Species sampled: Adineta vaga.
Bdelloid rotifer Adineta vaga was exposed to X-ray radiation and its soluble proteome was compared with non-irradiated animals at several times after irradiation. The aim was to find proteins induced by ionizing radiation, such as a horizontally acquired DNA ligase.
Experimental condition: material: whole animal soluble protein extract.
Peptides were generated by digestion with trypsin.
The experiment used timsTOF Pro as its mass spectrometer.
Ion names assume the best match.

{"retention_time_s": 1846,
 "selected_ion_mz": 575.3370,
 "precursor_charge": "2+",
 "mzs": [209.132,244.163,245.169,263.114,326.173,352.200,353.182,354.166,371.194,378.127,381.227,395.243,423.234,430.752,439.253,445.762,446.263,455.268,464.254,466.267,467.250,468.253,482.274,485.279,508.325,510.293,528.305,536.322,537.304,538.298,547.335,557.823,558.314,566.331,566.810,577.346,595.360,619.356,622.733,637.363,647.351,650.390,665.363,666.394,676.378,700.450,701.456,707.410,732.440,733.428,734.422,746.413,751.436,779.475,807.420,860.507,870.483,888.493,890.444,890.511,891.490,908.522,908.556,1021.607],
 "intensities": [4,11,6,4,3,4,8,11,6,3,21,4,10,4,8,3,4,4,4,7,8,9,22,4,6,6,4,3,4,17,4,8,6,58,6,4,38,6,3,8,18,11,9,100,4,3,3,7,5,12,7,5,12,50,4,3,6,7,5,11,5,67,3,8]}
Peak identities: 244.163 = y2 +PK; 381.227 = y3 +H; 482.274 = y4 +T; 595.360 = y5 +L; 666.394 = y6 +A; 779.475 = y7 +L; 908.522 = y8 +E; 1021.607 = y9 +I; 371.194 = b3 +QIE; 577.346 = y5-H2O; 890.511 = y8-H2O; 891.490 = y8-NH3; 445.762 = y8-H2O^2; 353.182 = b3-H2O; 354.166 = b3-NH3; 466.267 = b4-H2O; 467.250 = b4-NH3; 537.304 = b5-H2O; 650.390 = b6-H2O; 751.436 = b7-H2O; 888.493 = b8-H2O; 566.331 = prec-H2O^2; 352.200 = internal-LTH; 423.234 = internal-ALTH; 446.263 = y8-H2O^2+i
Best match: QIELALTHPK [99%]
Mods: none
Monoisotopic mass: 1148.6554 Da
Precursor error: +3.6 ppm
Share of listed intensity explained: 68%
Observed mass: 1148.659 Da
Order not shown by the fragments: P9-K10